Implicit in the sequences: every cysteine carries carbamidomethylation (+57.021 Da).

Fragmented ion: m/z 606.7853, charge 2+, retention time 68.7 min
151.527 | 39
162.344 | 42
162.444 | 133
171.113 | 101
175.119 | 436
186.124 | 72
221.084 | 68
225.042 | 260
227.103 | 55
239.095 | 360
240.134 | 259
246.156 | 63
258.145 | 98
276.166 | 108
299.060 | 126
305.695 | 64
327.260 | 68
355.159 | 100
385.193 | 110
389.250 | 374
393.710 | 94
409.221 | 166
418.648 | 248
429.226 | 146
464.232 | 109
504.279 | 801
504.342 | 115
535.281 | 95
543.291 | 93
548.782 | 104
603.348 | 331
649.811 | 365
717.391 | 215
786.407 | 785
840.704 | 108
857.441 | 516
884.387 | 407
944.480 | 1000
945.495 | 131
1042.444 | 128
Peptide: GLSAS[Phospho]NVDLTR
Conf.: firm
Alternative assignments: -
Modified residues: phosphorylation on S5
Mass error: +1.1 ppm
Backbone bonds with an ion: 9 of 10
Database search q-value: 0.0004
Observed mass: 1211.556 Da
Identified fragments:
151.527 | 39 none
162.344 | 42 none
162.444 | 133 none
171.113 | 101 b2+
175.119 | 436 y1+
186.124 | 72 none
221.084 | 68 none
225.042 | 260 none
227.103 | 55 none
239.095 | 360 none
240.134 | 259 b3-H2O+
246.156 | 63 none
258.145 | 98 b3+
276.166 | 108 y2+
299.060 | 126 none
305.695 | 64 none
327.260 | 68 none
355.159 | 100 none
385.193 | 110 none
389.250 | 374 y3+
393.710 | 94 y7-H3PO4++
409.221 | 166 none
418.648 | 248 none
429.226 | 146 y8-H3PO4++
464.232 | 109 none
504.279 | 801 y4+
504.342 | 115 none
535.281 | 95 none
543.291 | 93 none
548.782 | 104 none
603.348 | 331 y5+
649.811 | 365 none
717.391 | 215 y6+
786.407 | 785 y7-H3PO4+
840.704 | 108 none
857.441 | 516 y8-H3PO4+
884.387 | 407 y7+
944.480 | 1000 y9-H3PO4+
945.495 | 131 none
1042.444 | 128 none

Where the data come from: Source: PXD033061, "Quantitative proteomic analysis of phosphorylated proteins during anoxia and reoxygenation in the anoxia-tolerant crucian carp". The biological material was derived from Carassius carassius. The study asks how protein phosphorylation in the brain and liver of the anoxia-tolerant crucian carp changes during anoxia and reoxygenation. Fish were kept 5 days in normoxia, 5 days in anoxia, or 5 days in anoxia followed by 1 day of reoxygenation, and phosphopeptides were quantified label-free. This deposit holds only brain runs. The sample: material: brain; extract: phosphopeptides (TiO2 enrichment). The enzyme used for digestion was trypsin. Data were collected on Q Exactive.